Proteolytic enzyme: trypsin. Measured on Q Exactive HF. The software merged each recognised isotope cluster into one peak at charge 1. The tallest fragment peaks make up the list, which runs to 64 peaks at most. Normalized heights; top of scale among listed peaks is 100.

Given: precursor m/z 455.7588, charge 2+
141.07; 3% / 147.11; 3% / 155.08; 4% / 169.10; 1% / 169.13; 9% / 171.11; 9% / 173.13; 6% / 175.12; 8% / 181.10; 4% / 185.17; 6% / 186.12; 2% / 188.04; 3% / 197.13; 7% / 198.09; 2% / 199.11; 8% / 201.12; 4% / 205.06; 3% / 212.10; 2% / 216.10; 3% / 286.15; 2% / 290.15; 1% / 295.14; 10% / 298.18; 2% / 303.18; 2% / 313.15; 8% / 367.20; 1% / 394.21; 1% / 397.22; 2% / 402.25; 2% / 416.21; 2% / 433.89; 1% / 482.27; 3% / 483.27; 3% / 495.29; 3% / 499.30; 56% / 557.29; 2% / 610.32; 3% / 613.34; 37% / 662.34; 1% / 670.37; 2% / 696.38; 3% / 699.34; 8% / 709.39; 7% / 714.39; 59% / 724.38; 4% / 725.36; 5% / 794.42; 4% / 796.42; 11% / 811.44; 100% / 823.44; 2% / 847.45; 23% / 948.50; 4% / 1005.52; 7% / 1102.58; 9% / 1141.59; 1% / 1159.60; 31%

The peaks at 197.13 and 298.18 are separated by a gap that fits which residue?
The gap comes to 101.05. The residue that fits is threonine (T), residue mass 101.05.

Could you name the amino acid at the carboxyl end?
The residue is arginine (R).

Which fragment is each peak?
{"y1": 175.12, "y2": 303.18, "y3": 402.25, "y4": 499.30, "y5": 613.34, "y6": 714.39, "y7": 811.44, "b2": 197.13, "b3": 298.18, "y2-NH3": 286.15, "y4-NH3": 482.27, "y6-H2O": 696.38, "y7-NH3": 794.42, "y7-H2O(2+)": 397.22, "b4-H2O": 394.21, "a2": 169.13, "int PT-CO": 171.11, "int PT-H2O": 181.10, "int TN-H2O": 198.09, "int PT": 199.11, "int NP": 212.10, "int TN": 216.10, "int PTN-H2O": 295.14, "int PTN": 313.15}

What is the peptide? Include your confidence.
  VPTNPVQR: near certain, 99%

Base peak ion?
The peak at m/z 811.44 is the ion y7, which here means the last 7 residues (PTNPVQR), charge 1+.

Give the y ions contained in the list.
y1, y2, y3, y4, y5, y6 and y7.

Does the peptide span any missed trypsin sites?
It has none.

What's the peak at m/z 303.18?
What appears at m/z 303.18 is y2, namely the last 2 residues (QR), charge 1+.